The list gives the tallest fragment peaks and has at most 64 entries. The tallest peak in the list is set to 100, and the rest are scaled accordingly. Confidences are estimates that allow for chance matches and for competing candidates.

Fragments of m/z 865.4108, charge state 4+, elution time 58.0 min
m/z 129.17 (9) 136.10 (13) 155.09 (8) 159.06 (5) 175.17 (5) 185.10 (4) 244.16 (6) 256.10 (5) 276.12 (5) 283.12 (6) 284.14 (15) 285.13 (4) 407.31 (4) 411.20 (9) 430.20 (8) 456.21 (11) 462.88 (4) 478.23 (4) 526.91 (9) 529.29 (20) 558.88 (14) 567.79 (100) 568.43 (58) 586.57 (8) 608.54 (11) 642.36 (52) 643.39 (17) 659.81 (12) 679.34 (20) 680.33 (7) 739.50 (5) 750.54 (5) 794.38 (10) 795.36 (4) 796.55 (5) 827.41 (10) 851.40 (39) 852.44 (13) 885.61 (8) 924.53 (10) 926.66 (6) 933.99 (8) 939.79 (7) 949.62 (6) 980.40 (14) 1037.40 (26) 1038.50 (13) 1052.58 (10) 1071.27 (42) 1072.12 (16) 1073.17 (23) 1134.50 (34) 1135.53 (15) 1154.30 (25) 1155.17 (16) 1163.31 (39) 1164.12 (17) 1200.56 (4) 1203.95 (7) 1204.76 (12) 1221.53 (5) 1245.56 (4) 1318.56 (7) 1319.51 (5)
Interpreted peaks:
- 175.17: y1
- 276.12: y2
- 478.23: y4
- 679.34: y6
- 794.38: y7
- 851.40: y8
- 980.40: y9
- 1037.40: y10
- 1134.50: y11
- 567.79: y11^2+
- 1221.53: y12
- 1318.56: y13
- 659.81: y13^2+
- 885.61: y17^2+
- 1073.17: y20^2+
- 1203.95: y22^2+
- 939.79: y26^3+
- 430.20: b4
- 529.29: b5
- 642.36: b6
- 796.55: b8
- 924.53: b9
- 462.88: b9^2+
- 1052.58: b10
- 526.91: b10^2+
- 608.54: b11^2+
- 949.62: b17^2+
- 1071.27: b19^2+
- 1163.31: b21^2+
- 827.41: b23^3+
- 284.14: b3-H2O
- 1154.30: b21-H2O^2+
- 159.06: a2
- 136.10: imm. Y
- 643.39: b6 isotope
- 680.33: y6 isotope
- 795.36: y7 isotope
- 852.44: y8 isotope
- 1038.50: y10 isotope
- 1135.53: y11 isotope
- 1319.51: y13 isotope
Proposed peptide: ADDKVLPGQQYVYVLHANEPSPGEGDSNCVTR - 99%
Mods: none; Monoisotopic mass: 3457.6208 Da; Share of listed intensity explained: 74%; Cleavages seen: 21 of 31; Protein: Ceruloplasmin (Cp, Q61147); Position in protein: 145-176; Species: Mus musculus

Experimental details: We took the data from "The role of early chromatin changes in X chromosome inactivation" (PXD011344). Organism of origin: Mus musculus. Recorded for this sample: strain: TX1072 female embryonic stem cell line or derived clone; material: embryonic stem cell nuclear extract; extract: anti-FLAG immunoprecipitation, on-bead digest. For digestion, trypsin was used. The spectra come from Orbitrap Fusion, and fragmentation was by HCD. Fragments were measured at unit resolution, so match them within 0.5 m/z.